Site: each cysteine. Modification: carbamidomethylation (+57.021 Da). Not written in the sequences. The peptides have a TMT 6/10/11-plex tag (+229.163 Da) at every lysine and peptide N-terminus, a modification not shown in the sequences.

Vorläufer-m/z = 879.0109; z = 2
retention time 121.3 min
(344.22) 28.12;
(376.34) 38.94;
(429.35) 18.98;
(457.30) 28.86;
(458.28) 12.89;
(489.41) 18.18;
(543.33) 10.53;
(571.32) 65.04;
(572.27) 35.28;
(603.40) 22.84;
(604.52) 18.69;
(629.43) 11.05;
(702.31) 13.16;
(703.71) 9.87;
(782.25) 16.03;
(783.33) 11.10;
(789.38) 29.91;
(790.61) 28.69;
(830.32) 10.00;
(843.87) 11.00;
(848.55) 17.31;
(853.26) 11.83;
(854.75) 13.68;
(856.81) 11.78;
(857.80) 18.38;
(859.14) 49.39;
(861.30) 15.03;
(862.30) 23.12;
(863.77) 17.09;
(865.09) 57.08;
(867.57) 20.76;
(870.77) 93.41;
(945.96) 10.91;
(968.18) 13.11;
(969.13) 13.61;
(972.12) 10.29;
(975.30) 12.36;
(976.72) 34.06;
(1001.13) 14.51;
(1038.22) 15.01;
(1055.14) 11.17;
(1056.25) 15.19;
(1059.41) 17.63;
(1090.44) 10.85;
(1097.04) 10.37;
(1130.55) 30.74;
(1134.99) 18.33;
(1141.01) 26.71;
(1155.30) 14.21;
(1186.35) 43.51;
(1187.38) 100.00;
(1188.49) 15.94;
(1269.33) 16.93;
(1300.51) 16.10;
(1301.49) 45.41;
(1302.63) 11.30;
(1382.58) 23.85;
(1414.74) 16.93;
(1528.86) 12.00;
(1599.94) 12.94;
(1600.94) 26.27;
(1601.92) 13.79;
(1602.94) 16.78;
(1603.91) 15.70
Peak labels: [(376.34, "y1"), (489.41, "y2"), (603.40, "y3"), (789.38, "y5"), (344.22, "b1"), (457.30, "b2"), (571.32, "b3"), (429.35, "a2"), (543.33, "a3")]
Candidate: NINPNWSVNIK
Posterior probability: 0.99
Formula: C74[13C]8H131N19[15N]2O21
Theoretical neutral mass: 1756.0037 Da
Precursor error: +2.0 ppm
Intensity explained: 18%
Cleavages seen: 7 of 10
Species: Homo sapiens
Neutral mass: 1756.007 Da

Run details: The sample was sourced from Homo sapiens. Recorded for this sample: run type: fraction series; material: hiPSC-derived pancreatic endocrine cells and adult pancreatic islets (mixed in TMT pool); extract: basic pH reversed-phase peptide fraction. Peptides were produced with trypsin as the protease. Measured on Orbitrap Fusion (CID). Fragment m/z values are accurate only to about 0.5.